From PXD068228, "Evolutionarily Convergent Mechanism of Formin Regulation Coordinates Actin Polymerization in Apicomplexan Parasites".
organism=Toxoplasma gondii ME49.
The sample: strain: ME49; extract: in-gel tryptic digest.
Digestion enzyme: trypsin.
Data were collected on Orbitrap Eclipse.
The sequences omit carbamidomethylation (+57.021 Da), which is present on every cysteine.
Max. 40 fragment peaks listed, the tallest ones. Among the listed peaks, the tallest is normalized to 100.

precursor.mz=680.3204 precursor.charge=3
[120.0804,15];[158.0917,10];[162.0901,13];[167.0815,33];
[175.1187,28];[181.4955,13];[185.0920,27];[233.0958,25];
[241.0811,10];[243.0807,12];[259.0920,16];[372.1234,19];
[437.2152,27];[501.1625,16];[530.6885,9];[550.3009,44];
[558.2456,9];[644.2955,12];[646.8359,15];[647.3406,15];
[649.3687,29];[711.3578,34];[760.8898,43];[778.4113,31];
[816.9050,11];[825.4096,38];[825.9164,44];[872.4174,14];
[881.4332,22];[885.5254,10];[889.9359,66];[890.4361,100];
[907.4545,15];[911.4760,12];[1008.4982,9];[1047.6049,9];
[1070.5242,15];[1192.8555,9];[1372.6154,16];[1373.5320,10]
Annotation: {"175.12": "y1", "437.22": "y3", "550.30": "y4", "649.37": "y5", "778.41": "y6", "907.45": "y7", "1008.50": "y8", "646.84": "y10++", "711.36": "y11++", "760.89": "y12++", "825.41": "y13++", "889.94": "y14++", "158.09": "y1-NH3", "890.44": "y7-NH3", "816.91": "y13-NH3++", "243.08": "b2-H2O", "372.12": "b3-H2O", "501.16": "b4-H2O", "558.25": "b9-NH3++", "233.10": "a2", "241.08": "int(EE-H2O)", "259.09": "int(EE)", "120.08": "imm. F", "647.34": "y10++ isotope", "825.92": "y13++ isotope"}
Top hit: EMEEVERQTEEVIFDR
Certainty: confident, 99%
Formula: C85H135N23O33S
Calculated mass: 2037.9313 Da
Mass error: +3.9 ppm
Share of listed intensity explained: 75%
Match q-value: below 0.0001